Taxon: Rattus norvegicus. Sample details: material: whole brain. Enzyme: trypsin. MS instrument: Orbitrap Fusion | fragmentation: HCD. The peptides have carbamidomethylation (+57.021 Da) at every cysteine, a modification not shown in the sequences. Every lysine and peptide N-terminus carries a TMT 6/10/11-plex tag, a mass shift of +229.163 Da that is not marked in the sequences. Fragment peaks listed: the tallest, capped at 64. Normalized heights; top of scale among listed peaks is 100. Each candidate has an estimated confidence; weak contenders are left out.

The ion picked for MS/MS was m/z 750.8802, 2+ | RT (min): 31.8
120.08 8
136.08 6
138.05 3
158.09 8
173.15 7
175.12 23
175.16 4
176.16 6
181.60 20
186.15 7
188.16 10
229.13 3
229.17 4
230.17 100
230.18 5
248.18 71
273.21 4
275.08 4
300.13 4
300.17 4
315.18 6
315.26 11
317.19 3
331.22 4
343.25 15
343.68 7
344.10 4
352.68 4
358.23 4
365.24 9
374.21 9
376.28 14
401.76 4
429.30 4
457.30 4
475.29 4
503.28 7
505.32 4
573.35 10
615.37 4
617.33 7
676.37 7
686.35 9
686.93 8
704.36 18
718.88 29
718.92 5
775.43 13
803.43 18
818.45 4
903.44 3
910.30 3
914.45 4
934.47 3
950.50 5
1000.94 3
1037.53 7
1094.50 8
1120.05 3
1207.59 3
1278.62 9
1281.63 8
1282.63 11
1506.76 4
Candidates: {"LCNSVFSM(ox)AAR": 0.99}
Theoretical neutral mass: 1499.7428 Da
Mass error: +2.1 ppm
Share of listed intensity explained: 50%
Order not shown by the fragments: none
Annotation:
120.08 8 imm(F)
136.08 6 none
138.05 3 none
158.09 8 y1-NH3
173.15 7 none
175.12 23 y1
175.16 4 none
176.16 6 none
181.60 20 none
186.15 7 none
188.16 10 none
229.13 3 y2-NH3
229.17 4 none
230.17 100 tag ion
230.18 5 none
248.18 71 none
273.21 4 none
275.08 4 none
300.13 4 none
300.17 4 y3-NH3
315.18 6 none
315.26 11 a1
317.19 3 y3
331.22 4 none
343.25 15 b1
343.68 7 none
344.10 4 none
352.68 4 none
358.23 4 none
365.24 9 none
374.21 9 none
376.28 14 none
401.76 4 none
429.30 4 none
457.30 4 none
475.29 4 a2
503.28 7 b2
505.32 4 none
573.35 10 none
615.37 4 none
617.33 7 b3
676.37 7 a4
686.35 9 b4-H2O
686.93 8 none
704.36 18 b4
718.88 29 p-CH4SO²⁺
718.92 5 none
775.43 13 a5
803.43 18 b5
818.45 4 none
903.44 3 none
910.30 3 none
914.45 4 none
934.47 3 y9-CH4SO
950.50 5 b6
1000.94 3 none
1037.53 7 b7
1094.50 8 y10-CH4SO
1120.05 3 none
1207.59 3 none
1278.62 9 none
1281.63 8 none
1282.63 11 none
1506.76 4 none